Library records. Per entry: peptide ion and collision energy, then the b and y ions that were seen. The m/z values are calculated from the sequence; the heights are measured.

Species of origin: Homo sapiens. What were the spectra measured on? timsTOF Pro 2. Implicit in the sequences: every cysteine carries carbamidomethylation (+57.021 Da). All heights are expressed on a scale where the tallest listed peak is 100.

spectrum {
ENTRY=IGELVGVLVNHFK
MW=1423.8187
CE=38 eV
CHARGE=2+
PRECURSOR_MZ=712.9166
mz & I & assignment \\
294.181 & 16 & y(2) \\
300.155 & 100 & b(3) \\
413.239 & 52 & b(4) \\
431.240 & 23 & y(3) \\
512.308 & 7 & b(5) \\
545.283 & 43 & y(4) \\
569.329 & 13 & b(6) \\
644.352 & 44 & y(5) \\
668.398 & 13 & b(7) \\
757.436 & 28 & y(6) \\
781.482 & 13 & b(8) \\
856.504 & 12 & y(7) \\
913.525 & 58 & y(8) \\
1012.594 & 55 & y(9) \\
1125.678 & 24 & y(10) \\
1311.742 & 7 & y(12) \\
}

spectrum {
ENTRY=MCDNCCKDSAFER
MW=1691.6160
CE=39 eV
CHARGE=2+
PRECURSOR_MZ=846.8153
mz & I & assignment \\
292.078 & 87 & b(2) \\
304.162 & 87 & y(2) \\
407.105 & 65 & b(3) \\
451.230 & 95 & y(3) \\
521.148 & 60 & b(4) \\
522.267 & 38 & y(4) \\
609.299 & 100 & y(5) \\
681.179 & 20 & b(5) \\
724.326 & 60 & y(6) \\
852.421 & 69 & y(7) \\
1012.452 & 69 & y(8) \\
1084.332 & 40 & b(8) \\
1172.482 & 38 & y(9) \\
1401.552 & 36 & y(11) \\
1561.583 & 80 & y(12) \\
}

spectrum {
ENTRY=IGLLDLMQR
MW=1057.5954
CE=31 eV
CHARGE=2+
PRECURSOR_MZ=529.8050
mz & I & assignment \\
284.197 & 13 & b(3) \\
434.218 & 100 & y(3) \\
547.302 & 69 & y(4) \\
662.329 & 100 & y(5) \\
775.413 & 71 & y(6) \\
888.497 & 29 & y(7) \\
945.519 & 67 & y(8) \\
}

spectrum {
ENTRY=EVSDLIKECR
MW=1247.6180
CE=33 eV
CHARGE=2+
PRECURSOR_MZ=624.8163
mz & I & assignment \\
229.118 & 40 & b(2) \\
316.150 & 22 & b(3) \\
335.150 & 29 & y(2) \\
431.177 & 20 & b(4) \\
464.192 & 21 & y(3) \\
544.261 & 13 & b(5) \\
592.287 & 100 & y(4) \\
657.345 & 22 & b(6) \\
705.371 & 25 & y(5) \\
818.455 & 21 & y(6) \\
914.483 & 10 & b(8) \\
933.482 & 32 & y(7) \\
1020.514 & 36 & y(8) \\
1119.583 & 4 & y(9) \\
}

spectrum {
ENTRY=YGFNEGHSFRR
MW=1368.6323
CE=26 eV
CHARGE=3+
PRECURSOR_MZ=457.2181
mz & I & assignment \\
221.092 & 38 & b(2) \\
380.204 & 44 & y(6) 2+ \\
444.725 & 28 & y(7) 2+ \\
501.747 & 55 & y(8) 2+ \\
565.320 & 27 & y(4) \\
575.281 & 35 & y(9) 2+ \\
603.792 & 100 & y(10) 2+ \\
702.379 & 15 & y(5) \\
759.401 & 25 & y(6) \\
}

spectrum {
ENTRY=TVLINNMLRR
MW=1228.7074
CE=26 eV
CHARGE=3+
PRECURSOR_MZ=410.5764
mz & I & assignment \\
444.304 & 53 & y(3) \\
458.761 & 57 & y(7) 2+ \\
515.303 & 100 & y(8) 2+ \\
689.388 & 55 & y(5) \\
899.502 & 11 & b(8) \\
916.515 & 19 & y(7) \\
}

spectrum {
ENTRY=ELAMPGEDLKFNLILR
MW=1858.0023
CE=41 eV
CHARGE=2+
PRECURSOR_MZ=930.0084
mz & I & assignment \\
243.134 & 70 & b(2) \\
314.171 & 100 & b(3) \\
445.212 & 37 & b(4) \\
542.264 & 37 & b(5) \\
599.286 & 13 & b(6) \\
628.414 & 10 & y(5) \\
775.482 & 12 & y(6) \\
903.577 & 51 & y(7) \\
956.439 & 20 & b(9) \\
1016.661 & 35 & y(8) \\
1131.688 & 45 & y(9) \\
1260.731 & 43 & y(10) \\
1317.753 & 25 & y(11) \\
1414.805 & 75 & y(12) \\
1545.846 & 10 & y(13) \\
}

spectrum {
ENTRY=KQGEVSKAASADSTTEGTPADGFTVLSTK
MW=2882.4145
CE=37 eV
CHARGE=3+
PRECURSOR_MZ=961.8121
mz & I & assignment \\
335.193 & 49 & y(3) \\
529.285 & 42 & b(11) 2+ \\
568.303 & 92 & y(11) 2+ \\
586.799 & 41 & b(12) 2+ \\
795.461 & 100 & y(7) \\
795.884 & 46 & b(16) 2+ \\
874.919 & 42 & b(18) 2+ \\
1016.477 & 24 & b(21) 2+ \\
1135.599 & 11 & y(11) \\
1218.580 & 25 & b(25) 2+ \\
1293.668 & 11 & y(13) \\
}

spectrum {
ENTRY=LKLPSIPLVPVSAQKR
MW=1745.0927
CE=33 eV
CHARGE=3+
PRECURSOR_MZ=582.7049
mz & I & assignment \\
270.181 & 69 & b(5) 2+ \\
355.270 & 24 & b(3) \\
375.250 & 71 & b(7) 2+ \\
442.769 & 52 & y(8) 2+ \\
502.310 & 55 & y(4) \\
539.355 & 38 & b(5) \\
547.838 & 95 & y(10) 2+ \\
589.342 & 100 & y(5) \\
652.439 & 36 & b(6) \\
688.410 & 35 & y(6) \\
696.422 & 28 & y(13) 2+ \\
785.463 & 42 & y(7) \\
1094.668 & 42 & y(10) \\
}